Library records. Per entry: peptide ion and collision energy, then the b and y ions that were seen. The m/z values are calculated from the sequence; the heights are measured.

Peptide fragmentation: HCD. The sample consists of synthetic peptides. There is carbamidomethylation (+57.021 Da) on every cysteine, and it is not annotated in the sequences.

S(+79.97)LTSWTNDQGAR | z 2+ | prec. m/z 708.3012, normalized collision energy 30
175.119 12 y1+
281.090 14 b2+
303.178 14 y3+
382.137 21 b3+
431.236 27 y4+
546.263 12 y5+
568.260 8 y10++
660.306 38 y6+
761.354 100 y7+
947.433 75 y8+
1034.465 95 y9+
1135.513 16 y10+

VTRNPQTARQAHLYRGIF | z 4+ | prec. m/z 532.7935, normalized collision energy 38
166.086 85 y1+
201.123 8 b2+
236.137 3 b4++
279.170 2 y2+
284.664 5 b5++
348.693 5 b6++
357.224 16 b3+
384.724 1 y6++
384.879 2 b10+++
453.253 13 y7++
454.245 18 b12+++
471.267 60 b4+
478.265 2 y12+++
488.772 2 y8++
491.939 3 b13+++
492.293 13 y4+
512.786 20 b9++
553.302 14 y14+++
576.815 30 b10++
591.317 3 y15+++
598.327 100 b15+++
612.334 89 b11++
617.335 34 b16+++
630.852 4 y10++
643.350 26 y16+++
655.029 9 b17+++
655.356 89 y5+
666.370 20 y11++
677.033 99 y17+++
680.863 59 b12++
696.379 5 b6+
716.894 63 y12++
737.405 5 b13++
768.440 78 y6+
780.923 11 y13++
818.937 3 b14++
829.450 12 y14++
868.464 2 b8+
886.471 8 y15++
905.499 10 y7+
976.536 5 y8+
1104.595 3 y9+
1223.660 2 b11+

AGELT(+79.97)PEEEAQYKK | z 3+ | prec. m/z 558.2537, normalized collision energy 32
129.066 37 b2+
147.113 20 y1+
258.108 37 b3+
275.208 11 y2+
319.187 8 y5++
371.193 5 b4+
438.271 22 y3+
561.277 100 y9++
566.330 12 y4+
637.367 24 y5+
651.784 4 y10++
708.326 6 y11++
766.409 20 y6+
801.358 20 y13++
895.452 35 y7+
1024.495 17 y8+
1121.547 55 y9+

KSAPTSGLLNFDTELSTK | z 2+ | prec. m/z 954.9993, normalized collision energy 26
147.113 22 y1+
216.134 6 b2+
248.160 53 y2+
287.171 53 b3+
335.193 62 y3+
448.277 54 y4+
485.272 12 b5+
572.304 12 b6+
577.319 9 y5+
678.367 73 y6+
742.409 32 b8+
793.394 23 y7+
811.917 100 y15++
847.436 65 y16++
855.493 45 b9+
890.952 34 y17++
940.462 39 y8+
969.536 20 b10+
1054.505 51 y9+
1116.605 10 b11+
1167.589 41 y10+
1231.632 41 b12+
1337.695 25 y12+
1424.727 18 y13+
1461.722 24 b14+
1574.806 8 b15+
1622.827 36 y15+

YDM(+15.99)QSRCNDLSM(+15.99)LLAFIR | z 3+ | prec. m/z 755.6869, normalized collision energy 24
175.119 22 y1+
279.098 11 b2+
288.203 11 y2+
426.133 6 b3+
435.271 33 y3+
440.260 11 y7++
483.776 28 y8++
506.309 89 y4+
536.203 6 b8++
593.716 89 b9++
619.393 100 y5+
650.258 39 b10++
693.774 17 b11++
732.477 56 y6+
767.292 28 b12++
812.919 11 y13++
823.834 28 b13++
856.435 22 y14++
879.512 39 y7+
915.895 11 b15++
920.464 17 y15++
966.544 78 y8+
993.982 17 y16++
1051.495 11 y17++
1079.628 11 y9+
1186.425 17 b9+
1299.509 22 b10+

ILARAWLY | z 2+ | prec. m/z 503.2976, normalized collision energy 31
182.081 100 y1+
227.175 20 b2+
295.165 20 y2+
356.219 11 b6++
412.761 5 b7++
454.314 6 b4+
525.351 7 b5+
708.383 4 y5+
711.430 83 b6+
779.420 85 y6+
824.514 59 b7+
892.504 48 y7+

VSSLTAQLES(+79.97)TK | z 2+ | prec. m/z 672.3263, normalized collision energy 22
147.113 12 y1+
187.108 27 b2+
248.160 4 y2+
274.140 10 b3+
387.224 11 b4+
415.159 29 y3+
479.218 6 y8++
488.271 14 b5+
535.760 8 y9++
544.201 11 y4+
559.309 16 b6+
579.276 29 y10++
657.286 29 y5+
687.367 12 b7+
785.344 22 y6+
800.451 8 b8+
856.381 68 y7+
929.494 6 b9+
957.429 100 y8+
1070.513 21 y9+
1157.545 41 y10+
1244.577 12 y11+

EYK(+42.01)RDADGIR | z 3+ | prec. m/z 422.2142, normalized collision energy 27
175.119 11 y1+
230.629 3 y4++
288.203 4 y2+
345.224 63 y3+
401.712 100 y7++
460.251 51 y4+
486.765 57 y8++
531.289 10 y5+
568.296 11 y9++
646.315 4 y6+

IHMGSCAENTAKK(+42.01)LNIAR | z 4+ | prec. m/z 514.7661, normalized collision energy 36
175.119 49 y1+
246.156 32 y2+
251.150 58 b2+
343.641 4 b6++
359.240 23 y3+
382.191 30 b3+
439.212 9 b4+
442.787 38 y7++
473.283 63 y4+
478.306 34 y8++
526.244 26 b5+
528.830 28 y9++
585.851 28 y10++
586.367 89 y5+
650.373 21 y11++
685.891 10 y12++
686.275 29 b6+
756.473 100 y6+
757.312 25 b7+
884.568 41 y7+
886.355 6 b8+
955.605 28 y8+

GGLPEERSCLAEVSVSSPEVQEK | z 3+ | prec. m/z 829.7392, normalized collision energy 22
147.113 3 y1+
276.155 7 y2+
404.214 7 y3+
650.304 49 b12++
699.838 74 b13++
729.378 46 y6+
743.354 36 b14++
792.888 22 b15++
816.410 42 y7+
836.404 24 b16++
879.920 6 b17++
903.442 100 y8+
1002.510 21 y9+
1042.502 5 b20++
1089.542 50 y10+
1170.557 8 b11+
1188.611 8 y11+
1299.600 8 b12+

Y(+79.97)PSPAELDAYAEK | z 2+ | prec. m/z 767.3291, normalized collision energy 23
147.113 11 y1+
276.155 7 y2+
341.090 40 b2+
347.193 12 y3+
428.122 60 b3+
510.256 2 y4+
553.772 26 y10++
581.293 16 y5+
597.288 78 y11++
645.814 21 y12++
696.320 11 y6+
725.254 11 b6+
809.404 19 y7+
838.338 4 b7+
938.447 14 y8+
953.365 11 b8+
1009.484 10 y9+
1106.536 100 y10+
1187.466 3 b10+
1193.568 24 y11+

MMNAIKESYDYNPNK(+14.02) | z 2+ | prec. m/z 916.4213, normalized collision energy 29
161.128 4 y1+
263.088 6 b2+
372.224 38 y3+
377.131 30 b3+
448.168 73 b4+
486.267 13 y4+
561.252 19 b5+
636.299 15 y10++
649.330 41 y5+
692.841 10 y11++
728.359 6 y12++
764.357 9 y6+
785.381 29 y13++
818.390 23 b7+
850.901 13 y14++
905.422 4 b8+
927.421 18 y7+
1014.453 42 y8+
1143.495 82 y9+
1183.512 15 b10+
1271.590 100 y10+
1384.674 25 y11+
1460.618 13 b12+

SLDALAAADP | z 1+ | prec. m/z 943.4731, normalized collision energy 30
201.123 15 b2+
231.098 13 y2+
302.135 100 y3+
316.150 35 b3+
373.172 56 y4+
387.187 56 b4+
500.271 28 b5+
571.309 42 b6+
642.346 26 b7+